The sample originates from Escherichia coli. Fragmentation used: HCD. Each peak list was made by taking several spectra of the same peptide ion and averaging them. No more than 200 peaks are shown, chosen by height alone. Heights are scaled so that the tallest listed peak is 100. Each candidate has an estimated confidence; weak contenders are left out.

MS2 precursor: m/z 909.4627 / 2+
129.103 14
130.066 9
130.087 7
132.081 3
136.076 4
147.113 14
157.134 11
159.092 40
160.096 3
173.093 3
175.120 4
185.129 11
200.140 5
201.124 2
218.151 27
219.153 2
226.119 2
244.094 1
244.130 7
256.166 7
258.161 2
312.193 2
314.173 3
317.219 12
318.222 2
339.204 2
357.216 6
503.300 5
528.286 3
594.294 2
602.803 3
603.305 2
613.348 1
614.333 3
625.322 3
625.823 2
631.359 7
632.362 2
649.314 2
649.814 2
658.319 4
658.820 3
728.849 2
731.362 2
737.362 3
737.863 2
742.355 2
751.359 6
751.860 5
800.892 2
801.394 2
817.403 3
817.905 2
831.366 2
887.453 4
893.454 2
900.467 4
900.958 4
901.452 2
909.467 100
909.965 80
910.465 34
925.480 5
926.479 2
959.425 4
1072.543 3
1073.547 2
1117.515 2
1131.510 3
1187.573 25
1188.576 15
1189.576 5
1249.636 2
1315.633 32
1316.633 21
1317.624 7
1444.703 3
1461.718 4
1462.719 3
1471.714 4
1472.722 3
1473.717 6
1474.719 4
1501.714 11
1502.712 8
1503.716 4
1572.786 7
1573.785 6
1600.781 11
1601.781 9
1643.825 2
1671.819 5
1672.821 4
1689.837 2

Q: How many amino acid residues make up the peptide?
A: 16 residues.

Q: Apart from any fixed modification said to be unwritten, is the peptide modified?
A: No, none to report.

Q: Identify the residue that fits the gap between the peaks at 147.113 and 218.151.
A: It works out to 71.038, which fits alanine (A) (residue mass 71.037).

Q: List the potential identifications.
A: AIATPDRAEFDQWVAK
P(correct): 99%

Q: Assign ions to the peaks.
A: 129.10 y1-H2O | 130.09 y1-NH3 | 147.11 y1 | 157.13 a2 | 159.09 imm W | 160.10 imm W isotope | 173.09 int AT | 185.13 b2 | 200.14 y2-H2O | 201.12 y2-NH3 | 218.15 y2 | 219.15 y2 isotope | 244.09 int DQ | 256.17 b3 | 317.22 y3 | 318.22 y3 isotope | 339.20 b4-H2O | 357.22 b4 | 503.30 y4 | 594.29 b11++ | 614.33 y5-NH3 | 625.32 y10++ | 625.82 y10++ isotope | 631.36 y5 | 632.36 y5 isotope | 649.31 b12-H2O++ | 649.81 b12-H2O++ isotope | 658.32 b12++ | 658.82 b12++ isotope | 731.36 y12++ | 742.36 b13-H2O++ | 751.36 b13++ | 751.86 b13++ isotope | 800.89 b14++ | 801.39 b14++ isotope | 817.40 y14++ | 817.91 y14++ isotope | 893.45 y7 | 900.47 p-H2O++ | 900.96 p-H2O++ isotope | 901.45 p-H2O++ 2nd isotope | 909.47 p++ | 909.97 p++ isotope | 910.47 p++ 2nd isotope | 925.48 b9 | 926.48 b9 isotope | 1072.54 b10 | 1073.55 b10 isotope | 1187.57 b11 | 1188.58 b11 isotope | 1189.58 b11 2nd isotope | 1249.64 y10 | 1315.63 b12 | 1316.63 b12 isotope | 1317.62 b12 2nd isotope | 1444.70 y12-NH3 | 1461.72 y12 | 1462.72 y12 isotope | 1473.72 a13 | 1474.72 a13 isotope | 1501.71 b13 | 1502.71 b13 isotope | 1503.72 b13 2nd isotope | 1572.79 a14 | 1573.79 a14 isotope | 1600.78 b14 | 1601.78 b14 isotope | 1643.83 a15 | 1671.82 b15 | 1672.82 b15 isotope

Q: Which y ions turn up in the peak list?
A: y1, y2, y3, y4, y5, y7, y10, y12 and y14.